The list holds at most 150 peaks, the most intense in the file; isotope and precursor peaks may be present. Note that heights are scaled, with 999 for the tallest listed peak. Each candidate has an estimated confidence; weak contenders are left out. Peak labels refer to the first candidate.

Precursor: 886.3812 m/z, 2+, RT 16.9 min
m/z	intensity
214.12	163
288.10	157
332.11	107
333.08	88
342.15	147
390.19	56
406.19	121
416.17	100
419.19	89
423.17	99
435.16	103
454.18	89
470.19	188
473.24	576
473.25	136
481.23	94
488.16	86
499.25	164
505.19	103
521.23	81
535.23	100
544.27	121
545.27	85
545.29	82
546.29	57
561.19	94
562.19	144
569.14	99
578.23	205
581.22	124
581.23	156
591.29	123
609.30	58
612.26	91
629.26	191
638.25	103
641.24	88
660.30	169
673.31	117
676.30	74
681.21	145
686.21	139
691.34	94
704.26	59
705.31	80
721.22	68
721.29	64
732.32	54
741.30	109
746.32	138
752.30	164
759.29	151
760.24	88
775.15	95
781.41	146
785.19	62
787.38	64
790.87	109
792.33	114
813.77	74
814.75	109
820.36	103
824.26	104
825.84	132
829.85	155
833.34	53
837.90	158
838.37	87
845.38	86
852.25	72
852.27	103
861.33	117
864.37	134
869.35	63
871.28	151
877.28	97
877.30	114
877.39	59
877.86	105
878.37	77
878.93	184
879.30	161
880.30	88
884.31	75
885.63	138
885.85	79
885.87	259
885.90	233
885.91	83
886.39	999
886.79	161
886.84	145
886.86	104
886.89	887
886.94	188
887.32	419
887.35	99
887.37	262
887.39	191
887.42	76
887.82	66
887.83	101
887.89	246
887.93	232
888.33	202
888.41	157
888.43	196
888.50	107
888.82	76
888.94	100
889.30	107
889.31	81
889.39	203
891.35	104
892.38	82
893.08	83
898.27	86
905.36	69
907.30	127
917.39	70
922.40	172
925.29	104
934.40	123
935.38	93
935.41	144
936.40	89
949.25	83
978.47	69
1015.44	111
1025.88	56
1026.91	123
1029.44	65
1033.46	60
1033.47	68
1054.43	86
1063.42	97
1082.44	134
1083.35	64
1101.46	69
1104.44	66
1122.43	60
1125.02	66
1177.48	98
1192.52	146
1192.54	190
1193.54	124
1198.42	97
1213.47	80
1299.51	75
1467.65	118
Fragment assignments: b3-H2O (288.10), b4-H2O (435.16), y4 (473.25), y5 (544.27), b5 (581.23), b6 (638.25), y12++ (660.30), y6 (673.31), b7-H2O (721.29), b8-H2O (820.36), y7 (833.34), b8 (838.37), precursor-H2O++ (877.39), precursor-NH3++ (877.86), y8-NH3 (917.39), b9-NH3 (922.40), y8 (934.40), y9-H2O (1015.44), y9 (1033.46), b10-NH3 (1082.44), b12 (1299.51)
Assignment: M[+15.9949]ASFQGTVTC[+57.0215]EAPNSR
Estimated confidence: very likely, 90%
Modified residues: oxidation on M1 and carbamidomethylation on C10
Chemical formula: C71H114N22O27S2
Theoretical neutral mass: 1770.7665 Da
Precursor error: -10.5 ppm
Backbone bonds with an ion: 9 of 15
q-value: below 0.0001
Measured neutral mass: 1770.748 Da
Order taken from the database: M1-F4, P13-R16
Likely co-fragmented peptide: GDC[+57.0215]VEC[+57.0215]MAC[+57.0215]SDNTVR (2+, m/z 887.32): b3 (333.08), b5 (561.19), b6 (721.22), y10 (1213.47)

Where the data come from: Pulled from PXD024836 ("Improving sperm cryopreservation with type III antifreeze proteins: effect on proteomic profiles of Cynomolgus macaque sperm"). The study asks how antifreeze protein III (AFP III) protects cynomolgus macaque sperm during cryopreservation. Sperm proteomes of three groups were compared: fresh sperm, sperm frozen-thawed without AFP III, and sperm frozen-thawed with 0.1 µg/ml AFP III. Conditions of this sample: organism: Macaca fascicularis; material: sperm. Digestion protease: trypsin. Instrument: timsTOF Pro.